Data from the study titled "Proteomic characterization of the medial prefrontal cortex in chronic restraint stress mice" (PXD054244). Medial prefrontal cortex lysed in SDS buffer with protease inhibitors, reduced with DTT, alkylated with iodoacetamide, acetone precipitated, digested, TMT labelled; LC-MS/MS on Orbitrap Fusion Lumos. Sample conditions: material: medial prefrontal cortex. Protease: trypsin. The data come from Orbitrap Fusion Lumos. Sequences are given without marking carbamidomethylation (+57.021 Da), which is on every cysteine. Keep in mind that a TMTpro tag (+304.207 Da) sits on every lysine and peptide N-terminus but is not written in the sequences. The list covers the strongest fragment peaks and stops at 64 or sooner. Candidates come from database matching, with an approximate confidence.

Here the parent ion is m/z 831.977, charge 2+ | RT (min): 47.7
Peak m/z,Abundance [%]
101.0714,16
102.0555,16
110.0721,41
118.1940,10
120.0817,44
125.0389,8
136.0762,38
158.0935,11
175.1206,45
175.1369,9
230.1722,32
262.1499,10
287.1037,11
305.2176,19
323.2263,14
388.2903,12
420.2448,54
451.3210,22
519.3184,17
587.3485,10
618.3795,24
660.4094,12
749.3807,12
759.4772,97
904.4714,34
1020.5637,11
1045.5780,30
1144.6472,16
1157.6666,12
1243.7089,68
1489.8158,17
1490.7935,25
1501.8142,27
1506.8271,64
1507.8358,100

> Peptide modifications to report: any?
No, none.

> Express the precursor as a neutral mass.
It is 1661.939 Da, since (m/z − 1.00728) × 2 gives that value.

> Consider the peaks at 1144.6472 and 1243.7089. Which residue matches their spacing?
The observed gap, 99.0617, agrees with the residue mass of valine (V), 99.0684.

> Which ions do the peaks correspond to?
y1	175.1206
y2	262.1499
y6	660.4094
y7	759.4772
y10	1045.5780
y11	1144.6472
y12	1243.7089
b1	420.2448
b2	519.3184
b3	618.3795
b6	904.4714
y1-NH3	158.0935
tag ion	305.2176

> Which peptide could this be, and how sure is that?
DVVGNDVATILSR (0.99)

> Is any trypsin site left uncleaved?
No.

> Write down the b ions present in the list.
b1, b2, b3 and b6.

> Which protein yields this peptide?
Actin-binding protein WASF2 (Wasf2, Q8BH43), residues 462 to 474.